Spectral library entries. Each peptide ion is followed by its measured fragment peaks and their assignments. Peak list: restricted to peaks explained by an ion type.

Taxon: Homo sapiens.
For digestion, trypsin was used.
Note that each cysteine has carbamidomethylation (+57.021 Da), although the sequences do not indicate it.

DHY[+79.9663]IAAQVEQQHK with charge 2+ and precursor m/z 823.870
253.090 = 23.2 [b2]
540.295 = 33.6 [y4]
591.191 = 29.4 [b4-H2O]
669.328 = 37.0 [y5]
680.243 = 33.1 [b5]
697.817 = 39.8 [y11++]
766.358 = 51.4 [y12++]
768.398 = 28.9 [y6]
774.881 = 47.7 [precursor-H3PO4++]
814.864 = 100.0 [precursor-H2O++]
815.356 = 41.2 [precursor-NH3++]
879.331 = 36.1 [b7]
896.453 = 21.7 [y7]
949.485 = 34.1 [y8-H2O]
967.500 = 32.1 [y8]
1038.533 = 35.8 [y9]
Posterior probability: 99%